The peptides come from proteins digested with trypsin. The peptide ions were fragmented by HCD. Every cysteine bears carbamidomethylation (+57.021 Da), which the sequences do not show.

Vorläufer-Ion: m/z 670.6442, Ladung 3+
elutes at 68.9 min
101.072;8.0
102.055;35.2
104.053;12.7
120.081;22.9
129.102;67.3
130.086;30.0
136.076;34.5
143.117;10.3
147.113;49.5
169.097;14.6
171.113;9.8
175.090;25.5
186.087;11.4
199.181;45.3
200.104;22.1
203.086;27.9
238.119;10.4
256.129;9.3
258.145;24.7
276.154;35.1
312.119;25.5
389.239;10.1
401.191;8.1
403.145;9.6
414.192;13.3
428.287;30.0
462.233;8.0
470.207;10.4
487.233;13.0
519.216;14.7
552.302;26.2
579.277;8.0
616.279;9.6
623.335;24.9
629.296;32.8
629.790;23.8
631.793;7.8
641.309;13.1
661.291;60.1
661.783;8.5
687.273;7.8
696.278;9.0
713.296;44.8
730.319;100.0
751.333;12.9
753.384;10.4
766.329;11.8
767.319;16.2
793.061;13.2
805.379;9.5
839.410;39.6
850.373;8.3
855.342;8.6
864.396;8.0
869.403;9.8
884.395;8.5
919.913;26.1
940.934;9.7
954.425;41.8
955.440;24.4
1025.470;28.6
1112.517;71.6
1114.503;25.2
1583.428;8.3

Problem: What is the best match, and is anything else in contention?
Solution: MAANVENPASADSEAYIEK
Probability correct: 99%
Runners-up: none

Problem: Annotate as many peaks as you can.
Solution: 102.06 = immonium E, 104.05 = immonium M, 129.10 = y1-H2O, 130.09 = y1-NH3, 136.08 = immonium Y, 147.11 = y1, 169.10 = internal PA, 175.09 = a2, 186.09 = internal AN, 203.09 = b2, 238.12 = internal PAS-H2O, 256.13 = internal PAS, 258.15 = y2-H2O, 276.15 = y2, 389.24 = y3, 403.15 = internal ADSE, 470.21 = b5-NH3, 487.23 = b5, 552.30 = y4, 616.28 = b6, 623.34 = y5, 631.79 = y12-H2O++, 713.30 = b7-NH3, 730.32 = b7, 839.41 = y7, 954.43 = y8, 1025.47 = y9, 1112.52 = y10

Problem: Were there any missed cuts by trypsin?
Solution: No missed cleavages.

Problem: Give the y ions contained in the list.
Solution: y1, y2, y3, y4, y5, y7, y8, y9 and y10.